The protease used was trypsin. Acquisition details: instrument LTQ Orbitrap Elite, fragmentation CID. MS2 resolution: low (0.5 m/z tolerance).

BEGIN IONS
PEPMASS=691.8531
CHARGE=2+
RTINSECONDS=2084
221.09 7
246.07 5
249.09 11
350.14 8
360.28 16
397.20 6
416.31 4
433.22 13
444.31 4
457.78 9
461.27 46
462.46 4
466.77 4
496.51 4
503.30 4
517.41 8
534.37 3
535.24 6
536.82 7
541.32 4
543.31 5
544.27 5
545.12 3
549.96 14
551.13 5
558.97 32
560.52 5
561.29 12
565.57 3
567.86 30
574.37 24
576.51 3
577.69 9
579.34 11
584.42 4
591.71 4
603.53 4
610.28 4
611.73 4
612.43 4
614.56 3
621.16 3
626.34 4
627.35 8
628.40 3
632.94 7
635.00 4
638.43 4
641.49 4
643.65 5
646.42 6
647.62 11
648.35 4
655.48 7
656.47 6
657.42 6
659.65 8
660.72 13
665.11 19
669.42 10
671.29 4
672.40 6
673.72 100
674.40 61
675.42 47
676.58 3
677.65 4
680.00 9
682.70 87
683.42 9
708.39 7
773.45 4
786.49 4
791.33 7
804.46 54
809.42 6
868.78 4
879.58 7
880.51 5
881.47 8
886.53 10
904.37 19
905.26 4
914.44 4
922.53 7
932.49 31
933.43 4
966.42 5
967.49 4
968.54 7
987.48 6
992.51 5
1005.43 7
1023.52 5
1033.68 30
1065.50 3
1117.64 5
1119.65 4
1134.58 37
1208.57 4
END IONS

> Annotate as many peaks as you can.
360.28 y3
461.27 y4
574.37 y5
675.42 y6
804.46 y7
932.49 y8
1033.68 y9
1134.58 y10
567.86 y10^2
249.09 b2
350.14 b3
579.34 b5
708.39 b6
809.42 b7
922.53 b8
1023.52 b9
1208.57 b11
444.31 y4-17
786.49 y7-18
457.78 y8-18^2
558.97 y10-18^2
433.22 b4-18
561.29 b5-18
791.33 b7-18
1005.43 b9-18
1119.65 b10-18
221.09 a2
682.70 parent-18^2
462.46 y4+i
676.58 y6+i
933.43 y8+i

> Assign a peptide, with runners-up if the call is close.
TFTTQETLTNAR - strong

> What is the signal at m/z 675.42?
It is y6 at m/z 675.42: the last 6 residues (TLTNAR), charge 1+.

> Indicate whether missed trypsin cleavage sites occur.
It has none.